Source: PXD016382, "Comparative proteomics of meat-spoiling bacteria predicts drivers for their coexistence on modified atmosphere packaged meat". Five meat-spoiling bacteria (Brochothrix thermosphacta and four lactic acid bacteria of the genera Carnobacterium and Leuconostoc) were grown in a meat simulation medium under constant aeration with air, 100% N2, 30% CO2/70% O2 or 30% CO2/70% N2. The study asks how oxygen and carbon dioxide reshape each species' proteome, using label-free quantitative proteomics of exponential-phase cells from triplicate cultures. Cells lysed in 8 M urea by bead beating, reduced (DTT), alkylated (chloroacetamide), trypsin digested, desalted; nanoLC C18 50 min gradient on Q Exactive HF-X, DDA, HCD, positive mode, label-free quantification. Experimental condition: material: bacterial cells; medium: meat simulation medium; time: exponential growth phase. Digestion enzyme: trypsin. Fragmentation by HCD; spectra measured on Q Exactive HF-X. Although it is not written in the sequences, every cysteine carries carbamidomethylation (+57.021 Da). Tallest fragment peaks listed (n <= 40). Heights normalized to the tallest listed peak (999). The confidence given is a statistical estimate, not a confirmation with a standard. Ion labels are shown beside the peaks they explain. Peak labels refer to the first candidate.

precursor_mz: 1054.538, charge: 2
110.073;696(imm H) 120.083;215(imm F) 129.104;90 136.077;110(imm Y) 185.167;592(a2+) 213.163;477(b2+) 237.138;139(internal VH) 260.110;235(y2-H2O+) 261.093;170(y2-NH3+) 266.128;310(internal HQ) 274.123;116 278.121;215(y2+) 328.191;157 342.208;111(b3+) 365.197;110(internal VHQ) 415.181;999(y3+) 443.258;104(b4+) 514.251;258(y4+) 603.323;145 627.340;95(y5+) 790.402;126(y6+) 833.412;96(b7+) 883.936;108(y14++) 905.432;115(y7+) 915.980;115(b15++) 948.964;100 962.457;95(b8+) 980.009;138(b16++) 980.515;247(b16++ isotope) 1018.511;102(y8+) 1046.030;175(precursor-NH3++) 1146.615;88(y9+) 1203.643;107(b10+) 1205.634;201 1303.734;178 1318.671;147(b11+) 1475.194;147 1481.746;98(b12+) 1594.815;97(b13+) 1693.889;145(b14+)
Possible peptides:
- VLETFDQEKIDYIVHQM: 99%
Molecular formula: C95H146N22O30S | Monoisotopic mass: 2107.0296 Da | Explained intensity: 86% | Observed mass: 2107.061 Da | Cleavage: one end was not made by the enzyme | Order not shown by the fragments: V1-L2, F5-Q7